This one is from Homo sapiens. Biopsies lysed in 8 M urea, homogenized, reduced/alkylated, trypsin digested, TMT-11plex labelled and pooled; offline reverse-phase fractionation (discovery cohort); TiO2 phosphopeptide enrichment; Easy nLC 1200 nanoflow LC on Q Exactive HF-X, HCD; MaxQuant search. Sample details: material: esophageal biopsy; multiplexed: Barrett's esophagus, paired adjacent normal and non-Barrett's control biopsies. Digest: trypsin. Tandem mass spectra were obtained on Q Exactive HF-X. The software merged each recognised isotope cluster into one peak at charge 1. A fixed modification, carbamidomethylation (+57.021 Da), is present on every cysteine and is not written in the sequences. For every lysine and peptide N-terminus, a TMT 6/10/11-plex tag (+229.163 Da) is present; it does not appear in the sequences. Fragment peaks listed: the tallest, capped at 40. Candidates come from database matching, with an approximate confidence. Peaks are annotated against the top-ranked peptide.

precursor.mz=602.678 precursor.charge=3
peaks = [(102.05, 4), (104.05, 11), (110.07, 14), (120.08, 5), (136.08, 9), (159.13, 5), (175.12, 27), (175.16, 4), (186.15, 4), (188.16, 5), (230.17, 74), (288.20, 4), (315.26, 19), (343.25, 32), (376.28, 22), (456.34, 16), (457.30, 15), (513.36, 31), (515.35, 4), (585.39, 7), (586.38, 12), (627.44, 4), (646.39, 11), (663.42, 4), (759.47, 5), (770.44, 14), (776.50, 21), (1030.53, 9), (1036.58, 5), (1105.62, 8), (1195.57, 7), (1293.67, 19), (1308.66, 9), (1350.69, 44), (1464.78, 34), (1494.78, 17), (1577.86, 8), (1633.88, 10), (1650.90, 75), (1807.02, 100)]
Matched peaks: 102.05 imm(E), 104.05 imm(M), 175.12 y1, 230.17 cleaved tag, 315.26 a1, 343.25 b1, 456.34 b2, 513.36 b3, 515.35 y2-NH3, 646.39 y3-NH3, 663.42 y3, 759.47 y4-NH3, 770.44 b5, 776.50 y4, 1030.53 b7, 1036.58 y6, 1293.67 y8, 1350.69 y9
Sequence: LLGPCMEIMKR
ID confidence: secure, 99%
Molecular formula: C73[13C]8H142N18[15N]2O19S3
Calculated monoisotopic mass: 1805.0131 Da
Share of listed intensity explained: 48%
Bonds covered: 7 of 10
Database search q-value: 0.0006
Precursor neutral mass: 1805.012 Da
Order not shown by the fragments: P4-C5, M6-E7, M9-K10